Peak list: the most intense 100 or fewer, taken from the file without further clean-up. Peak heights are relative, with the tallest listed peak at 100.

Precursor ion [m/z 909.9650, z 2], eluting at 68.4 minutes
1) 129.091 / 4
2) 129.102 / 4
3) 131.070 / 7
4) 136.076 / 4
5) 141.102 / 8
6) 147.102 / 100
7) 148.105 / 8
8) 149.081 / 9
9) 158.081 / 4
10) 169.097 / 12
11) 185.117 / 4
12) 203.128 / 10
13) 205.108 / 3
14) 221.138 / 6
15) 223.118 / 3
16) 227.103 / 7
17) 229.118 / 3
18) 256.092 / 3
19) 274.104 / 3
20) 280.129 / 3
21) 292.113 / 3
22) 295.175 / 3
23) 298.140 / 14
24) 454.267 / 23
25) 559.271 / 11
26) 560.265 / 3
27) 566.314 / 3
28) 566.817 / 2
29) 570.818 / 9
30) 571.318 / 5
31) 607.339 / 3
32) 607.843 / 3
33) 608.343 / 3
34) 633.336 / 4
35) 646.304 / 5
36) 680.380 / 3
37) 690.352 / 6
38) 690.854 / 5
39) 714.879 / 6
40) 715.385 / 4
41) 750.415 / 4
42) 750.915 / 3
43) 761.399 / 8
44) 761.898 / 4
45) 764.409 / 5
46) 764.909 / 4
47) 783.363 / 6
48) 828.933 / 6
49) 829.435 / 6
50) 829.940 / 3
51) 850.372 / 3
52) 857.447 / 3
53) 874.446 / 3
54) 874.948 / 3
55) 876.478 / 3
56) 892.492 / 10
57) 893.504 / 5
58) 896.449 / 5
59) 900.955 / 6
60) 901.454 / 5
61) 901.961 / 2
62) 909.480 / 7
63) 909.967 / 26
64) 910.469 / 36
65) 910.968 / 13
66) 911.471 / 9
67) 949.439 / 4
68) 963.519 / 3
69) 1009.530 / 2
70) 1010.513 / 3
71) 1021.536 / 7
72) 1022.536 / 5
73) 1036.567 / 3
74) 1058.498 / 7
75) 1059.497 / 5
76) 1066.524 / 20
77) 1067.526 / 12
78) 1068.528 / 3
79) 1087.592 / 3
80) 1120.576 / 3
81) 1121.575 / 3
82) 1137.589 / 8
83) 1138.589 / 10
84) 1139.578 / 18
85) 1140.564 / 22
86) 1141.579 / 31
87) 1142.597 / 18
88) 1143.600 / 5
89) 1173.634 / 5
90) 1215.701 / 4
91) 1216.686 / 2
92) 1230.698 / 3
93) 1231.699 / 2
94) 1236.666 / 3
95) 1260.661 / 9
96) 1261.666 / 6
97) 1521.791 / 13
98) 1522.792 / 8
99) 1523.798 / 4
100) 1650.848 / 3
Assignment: APEPSTVQILHSPAVEGS - very strong
Modifications: none
Theoretical neutral mass: 1817.9159 Da
Explained intensity: 38%
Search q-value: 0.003
Source protein: B-cell receptor CD22 (CD22, P20273)
Residues: 330-347
Measured neutral mass: 1817.915 Da
Residues whose order the peaks leave open: P4-T6, P13-A14
Peak assignments: p^2 isotope at 910.469, p^2 at 909.967, b3 at 298.140, p^2 2nd isotope at 910.968, y15 at 1521.791, b2 at 169.097, y6 at 559.271, y11 isotope at 1138.589, b12 at 1260.661, p^2 3rd isotope at 911.471, y15 isotope at 1522.792, a2 at 141.102, y11 at 1137.589, y15^2 at 761.399, b16^2 at 828.933, b14^2 at 714.879, y8 at 783.363, b16^2 isotope at 829.435, b12 isotope at 1261.666, p-18^2 at 900.955, p-18^2 isotope at 901.454, y7 at 646.304, y9 at 896.449, b11 at 1173.634, b15^2 at 764.409, y15 2nd isotope at 1523.798, y15^2 isotope at 761.898, b14^2 isotope at 715.385, b15^2 isotope at 764.909, b17^2 at 857.447, b10 at 1036.567, y16 at 1650.848, y17^2 isotope at 874.948, y3 at 292.113, b16^2 2nd isotope at 829.940, y12 at 1236.666, y17^2 at 874.446, y3-18 at 274.104, b3-18 at 280.129, y10 at 1009.530, p-18^2 2nd isotope at 901.961

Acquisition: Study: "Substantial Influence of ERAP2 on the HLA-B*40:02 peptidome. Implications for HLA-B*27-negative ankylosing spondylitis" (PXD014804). The biological material was derived from Homo sapiens. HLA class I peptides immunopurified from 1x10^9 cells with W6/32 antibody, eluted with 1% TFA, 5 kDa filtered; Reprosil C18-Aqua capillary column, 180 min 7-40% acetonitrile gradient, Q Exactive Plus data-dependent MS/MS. Sample details: strain: HMy2.C1R transfected with HLA-B*40:02; material: B lymphoblastoid cells; extract: HLA class I-bound peptides (W6/32 immunoaffinity, acid elution). The peptides went into the measurement without being digested by a protease. Fragmentation by HCD.